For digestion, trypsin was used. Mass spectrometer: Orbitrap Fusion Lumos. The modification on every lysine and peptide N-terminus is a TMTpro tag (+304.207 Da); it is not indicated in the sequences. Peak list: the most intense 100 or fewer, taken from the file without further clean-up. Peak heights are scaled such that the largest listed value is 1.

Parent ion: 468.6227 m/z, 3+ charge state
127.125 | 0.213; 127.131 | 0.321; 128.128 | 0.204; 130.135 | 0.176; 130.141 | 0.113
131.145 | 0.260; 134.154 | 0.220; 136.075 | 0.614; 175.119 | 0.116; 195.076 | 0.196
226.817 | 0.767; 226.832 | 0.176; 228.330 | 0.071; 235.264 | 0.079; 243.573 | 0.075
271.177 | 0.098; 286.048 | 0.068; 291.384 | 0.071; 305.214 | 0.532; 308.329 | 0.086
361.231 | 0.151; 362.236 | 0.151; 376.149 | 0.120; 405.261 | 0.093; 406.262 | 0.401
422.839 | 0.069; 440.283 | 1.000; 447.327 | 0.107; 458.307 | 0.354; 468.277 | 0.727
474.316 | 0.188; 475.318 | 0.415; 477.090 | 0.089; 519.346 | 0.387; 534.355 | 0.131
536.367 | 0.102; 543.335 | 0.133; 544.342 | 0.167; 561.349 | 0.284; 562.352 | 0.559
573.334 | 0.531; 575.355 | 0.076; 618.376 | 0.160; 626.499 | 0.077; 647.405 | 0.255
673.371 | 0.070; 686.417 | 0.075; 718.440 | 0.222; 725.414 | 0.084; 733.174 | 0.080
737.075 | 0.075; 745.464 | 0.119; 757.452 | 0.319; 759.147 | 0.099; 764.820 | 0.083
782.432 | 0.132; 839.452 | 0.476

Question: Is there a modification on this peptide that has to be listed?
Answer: No.

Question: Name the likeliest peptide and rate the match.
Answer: TLQALDAVIR (firm, 99%)

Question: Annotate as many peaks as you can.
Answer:
127.125  reporter ion
127.131  reporter ion
128.128  reporter ion
130.135  reporter ion
130.141  reporter ion
131.145  reporter ion
134.154  reporter ion
175.119  y_1
271.177  y_2-NH3
305.214  intact tag
406.262  b_1
458.307  y_4
519.346  b_2
573.334  y_5
647.405  b_3
686.417  y_6
718.440  b_4
757.452  y_7

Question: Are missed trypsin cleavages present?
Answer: No.

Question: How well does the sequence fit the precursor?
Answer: With a calculated m/z of 468.6229, the error comes to -0.4 ppm.